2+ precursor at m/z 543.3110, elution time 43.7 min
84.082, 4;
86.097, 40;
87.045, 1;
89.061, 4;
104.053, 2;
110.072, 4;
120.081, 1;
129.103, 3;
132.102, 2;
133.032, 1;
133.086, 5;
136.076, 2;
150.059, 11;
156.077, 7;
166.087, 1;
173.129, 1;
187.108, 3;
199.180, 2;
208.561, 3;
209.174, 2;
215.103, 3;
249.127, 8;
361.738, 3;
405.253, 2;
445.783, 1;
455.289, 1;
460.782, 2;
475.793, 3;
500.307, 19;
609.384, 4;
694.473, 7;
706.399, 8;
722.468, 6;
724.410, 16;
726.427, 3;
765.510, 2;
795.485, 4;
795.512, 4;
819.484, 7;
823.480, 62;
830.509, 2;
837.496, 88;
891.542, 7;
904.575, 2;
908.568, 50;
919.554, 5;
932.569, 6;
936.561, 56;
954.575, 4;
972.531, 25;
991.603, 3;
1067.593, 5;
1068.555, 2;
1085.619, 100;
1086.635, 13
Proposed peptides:
- IPRKNLDVM	confident, 99%
Modifications: none
Formula: C47H84N14O13S
Calculated mass: 1084.6063 Da
Error: +1.1 ppm
Intensity explained: 68%
Cleavages seen: 5 of 8
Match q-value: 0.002
From protein: Nucleolar protein 56 (NOP56, O00567)
Position in protein: 413-421
Protein's organism: Homo sapiens
Order not shown by the fragments: P2-N5
Peaks accounted for:
ion	m/z
immonium K-NH3	84.082
immonium L/I	86.097
immonium M	104.053
y1	150.059
int. DV-CO	187.108
int. DV	215.103
y2	249.127
b6++	361.738
b5	609.384
a6	694.473
b6	722.468
int. PRKNLD	724.410
b7-H2O	819.484
b7	837.496
a8	908.568
b8	936.561
y8	972.531
precursor	1085.619

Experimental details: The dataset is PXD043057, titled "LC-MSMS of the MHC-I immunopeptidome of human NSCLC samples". In terms of species, the sample is from Homo sapiens. Recorded for this sample: material: lung tumor tissue; clinical group: non-small cell lung carcinoma; extract: MHC class I immunoprecipitation (W6/32), eluted peptides. Protease treatment was omitted before the peptides were measured. Instrument of acquisition: orbitrap.